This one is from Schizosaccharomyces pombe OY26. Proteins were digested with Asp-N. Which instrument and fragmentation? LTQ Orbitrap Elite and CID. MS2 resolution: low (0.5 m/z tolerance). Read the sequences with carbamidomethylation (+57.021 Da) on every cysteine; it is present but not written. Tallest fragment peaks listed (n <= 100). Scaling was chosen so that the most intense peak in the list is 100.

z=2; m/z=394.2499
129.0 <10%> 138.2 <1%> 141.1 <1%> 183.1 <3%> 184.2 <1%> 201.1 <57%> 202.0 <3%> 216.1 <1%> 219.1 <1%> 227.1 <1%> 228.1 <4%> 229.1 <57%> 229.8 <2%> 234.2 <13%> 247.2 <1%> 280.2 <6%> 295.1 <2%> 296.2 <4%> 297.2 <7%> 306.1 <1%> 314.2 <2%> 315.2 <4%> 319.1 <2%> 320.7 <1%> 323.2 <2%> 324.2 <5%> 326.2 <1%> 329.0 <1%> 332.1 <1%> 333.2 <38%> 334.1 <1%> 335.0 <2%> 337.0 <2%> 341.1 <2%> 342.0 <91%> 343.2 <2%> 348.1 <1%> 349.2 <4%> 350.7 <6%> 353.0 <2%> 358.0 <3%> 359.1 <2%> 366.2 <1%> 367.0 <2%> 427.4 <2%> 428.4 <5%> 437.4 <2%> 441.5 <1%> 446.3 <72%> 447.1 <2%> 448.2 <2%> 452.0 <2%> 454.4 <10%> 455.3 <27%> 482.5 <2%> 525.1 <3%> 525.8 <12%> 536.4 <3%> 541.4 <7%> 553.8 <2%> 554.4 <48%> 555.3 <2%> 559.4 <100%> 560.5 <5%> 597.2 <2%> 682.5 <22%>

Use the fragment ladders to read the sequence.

For precursor m/z 394.2499 and charge 2+: neutral mass 786.485 Da.

In the y series, reading runs from the C-terminus and begins at water plus a proton (19.018):
y2 234.2: +215.2 = possibly K/Q + S, or N + T (order not shown)
y3 333.2: +99.0 = V
y4 446.3: +113.1 = L/I
y5 559.4: +113.1 = L/I
Step from the final y ion to the whole peptide (MH+): 228.1 = possibly D + L/I, or E + V, or M + P, or N + N (order not shown)

Starting from a proton (1.007), the b series reads from the N-terminus:
b2 229.1: +228.1 = possibly D + L/I, or E + V, or M + P, or N + N (order not shown)
b4 455.3: +226.2 = possibly E + P, or L/I + L/I (order not shown)
b5 554.4: +99.1 = V
b6 682.5: +128.1 = K/Q
From the end of the b ladder to the whole peptide (MH+, less water): 87.0 = S

The steps fix {228.1}LLV(K/Q)S, where a mass stands for residues that they leave open. Each L may be isoleucine.

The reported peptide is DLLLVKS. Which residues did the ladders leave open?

228.1: DL, 228.111 by calculation
Calculated mass 786.485 Da; observed 786.485 Da.

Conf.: 99%
Fragment matches:
a2: 201.1
b2: 229.1
y2: 234.2
a3: 314.2
y3-H2O: 315.2
b3-H2O: 324.2
y3: 333.2
b6²⁺: 342.0
a4: 427.4
y4-H2O: 428.4
b4-H2O: 437.4
y4: 446.3
b4: 455.3
b5-H2O: 536.4
y5-H2O: 541.4
b5: 554.4
b5+i: 555.3
y5: 559.4
y5+i: 560.5
b6: 682.5